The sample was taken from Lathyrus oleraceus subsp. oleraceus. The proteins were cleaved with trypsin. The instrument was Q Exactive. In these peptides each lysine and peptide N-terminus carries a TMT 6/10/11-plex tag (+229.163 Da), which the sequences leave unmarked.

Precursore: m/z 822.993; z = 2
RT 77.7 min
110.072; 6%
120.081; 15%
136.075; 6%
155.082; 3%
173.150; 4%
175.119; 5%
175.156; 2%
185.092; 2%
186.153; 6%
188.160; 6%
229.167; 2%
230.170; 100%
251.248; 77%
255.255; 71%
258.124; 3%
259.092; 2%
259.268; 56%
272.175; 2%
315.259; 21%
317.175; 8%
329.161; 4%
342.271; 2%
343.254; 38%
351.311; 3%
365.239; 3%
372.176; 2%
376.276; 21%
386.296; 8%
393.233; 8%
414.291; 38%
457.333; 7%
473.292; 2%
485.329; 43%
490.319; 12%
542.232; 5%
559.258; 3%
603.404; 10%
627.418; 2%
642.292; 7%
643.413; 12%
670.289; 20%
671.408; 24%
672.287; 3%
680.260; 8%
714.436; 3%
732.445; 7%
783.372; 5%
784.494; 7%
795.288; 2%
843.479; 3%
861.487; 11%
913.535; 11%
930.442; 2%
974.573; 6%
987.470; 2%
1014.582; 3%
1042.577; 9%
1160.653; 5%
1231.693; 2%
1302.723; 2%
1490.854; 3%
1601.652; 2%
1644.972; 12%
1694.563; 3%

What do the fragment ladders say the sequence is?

Charge 2+ and m/z 822.993 put the neutral mass of the precursor at 1643.971 Da.

y-ion ladder, read starting at the C-terminus, from H2O plus a proton (19.018):
y1 376.276: +357.258 = K(+229.16)
y2 490.319: +114.043 = N
y3 603.404: +113.085 = L/I
y4 732.445: +129.041 = E
y5 861.487: +129.042 = E
y6 974.573: +113.086 = L/I
y7 1160.653: +186.080 = W
y8 1231.693: +71.040 = A
y9 1302.723: +71.030 = A
Delta (MH+ - last y): 342.26 = L/I with the terminal +229.16

We read the b series from the N-terminus, starting from a proton (1.007):
b1 343.254: +342.247 = L/I with the terminal +229.16
b2 414.291: +71.037 = A
b3 485.329: +71.038 = A
b4 671.408: +186.079 = W
b5 784.494: +113.086 = L/I
b6 913.535: +129.041 = E
b7 1042.577: +129.042 = E
Mass difference, last b ion to MH+ minus H2O: 584.39 = a stretch of undetermined residues

matched_peptide = LAAWIEELNK; calculated_mass = 1643.965 Da. The steps do not tell L from I, so the letters chosen there are not shown by the ladders.

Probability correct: 0.99
Annotation: 230.17 tag ion; 315.26 a1; 329.16 int(AAW); 343.25 b1; 372.18 int(IEE); 376.28 y1; 386.30 a2; 414.29 b2; 457.33 a3; 473.29 y2-17; 485.33 b3; 490.32 y2; 603.40 y3; 643.41 a4; 671.41 b4; 714.44 y4-18; 732.45 y4; 784.49 b5; 843.48 y5-18; 861.49 y5; 913.54 b6; 974.57 y6; 1014.58 a7; 1042.58 b7; 1160.65 y7; 1231.69 y8; 1302.72 y9; 1644.97 prec